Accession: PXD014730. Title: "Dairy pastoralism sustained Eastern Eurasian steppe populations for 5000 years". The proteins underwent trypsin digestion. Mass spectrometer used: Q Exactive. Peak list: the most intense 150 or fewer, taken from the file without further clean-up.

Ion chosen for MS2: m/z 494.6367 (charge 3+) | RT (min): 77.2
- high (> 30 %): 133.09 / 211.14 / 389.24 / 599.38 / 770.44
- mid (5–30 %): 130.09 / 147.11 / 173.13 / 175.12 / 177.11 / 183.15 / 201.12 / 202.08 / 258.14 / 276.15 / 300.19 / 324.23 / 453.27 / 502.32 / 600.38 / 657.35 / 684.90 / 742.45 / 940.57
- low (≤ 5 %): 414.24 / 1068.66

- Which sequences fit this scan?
  1. ISNVKDLLPLLEK, firm

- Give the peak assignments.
  147.11 y1, 276.15 y2, 389.24 y3, 502.32 y4, 599.38 y5, 300.19 y5²⁺, 940.57 y8, 1068.66 y9, 684.90 y12²⁺, 201.12 b2, 414.24 b4, 657.35 b6, 770.44 b7, 130.09 y1-NH3, 258.14 y2-H2O, 173.13 a2, 742.45 a7, 183.15 LP-CO internal, 202.08 SN internal, 211.14 LP internal, 324.23 LLP internal, 453.27 PLLE internal, 600.38 y5 13C

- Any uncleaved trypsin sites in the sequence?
  Number missed: 1, directly after K5.